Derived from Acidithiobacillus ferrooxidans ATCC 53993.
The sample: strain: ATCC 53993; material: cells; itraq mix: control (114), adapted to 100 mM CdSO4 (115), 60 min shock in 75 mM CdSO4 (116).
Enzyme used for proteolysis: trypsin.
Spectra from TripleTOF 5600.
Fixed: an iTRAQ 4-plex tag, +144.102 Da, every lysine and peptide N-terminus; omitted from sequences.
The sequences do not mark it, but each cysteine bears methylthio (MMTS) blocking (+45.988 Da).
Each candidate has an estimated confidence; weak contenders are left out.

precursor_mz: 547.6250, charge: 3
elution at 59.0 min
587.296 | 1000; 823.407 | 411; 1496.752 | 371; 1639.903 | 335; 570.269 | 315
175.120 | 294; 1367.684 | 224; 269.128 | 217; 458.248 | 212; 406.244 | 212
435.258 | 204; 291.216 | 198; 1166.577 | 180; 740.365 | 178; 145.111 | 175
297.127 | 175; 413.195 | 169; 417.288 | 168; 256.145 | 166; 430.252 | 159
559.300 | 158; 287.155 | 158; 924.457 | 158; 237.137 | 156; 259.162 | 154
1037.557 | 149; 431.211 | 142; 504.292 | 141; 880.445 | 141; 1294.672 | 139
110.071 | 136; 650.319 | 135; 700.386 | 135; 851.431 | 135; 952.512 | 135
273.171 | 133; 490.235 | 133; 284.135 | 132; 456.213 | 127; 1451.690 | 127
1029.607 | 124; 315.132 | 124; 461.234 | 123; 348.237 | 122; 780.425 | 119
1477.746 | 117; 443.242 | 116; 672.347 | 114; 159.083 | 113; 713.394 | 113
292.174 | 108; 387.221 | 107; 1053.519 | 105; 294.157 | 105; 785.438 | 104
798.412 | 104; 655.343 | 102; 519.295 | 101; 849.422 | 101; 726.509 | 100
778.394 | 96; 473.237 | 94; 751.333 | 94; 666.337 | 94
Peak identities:
  175.120 y(1)
  490.235 y(3)
  294.157 y(4) 2+
  273.171 b(1)
  387.221 b(3)
  458.248 b(4)
  587.296 b(5)
  700.386 b(6)
  823.407 y(6)-NH3
  924.457 y(7)-NH3
  1166.577 y(9)-NH3
  1294.672 y(11)-NH3
  570.269 b(5)-NH3
  1037.557 b(9)-NH3
  559.300 a(5)
  315.132 internal GGAE
  666.337 internal PRPWE
  145.111 tag ion
Suggested sequence: QGGAELTPRPWER
Est. probability: 0.99
PTMs: only the fixed ones; Molecular formula: C69[13C]3H113N22[15N]O21; Calculated mass: 1639.8552 Da; Precursor error: -1.3 ppm; Taxon: Acidithiobacillus ferrooxidans; Precursor neutral mass: 1639.853 Da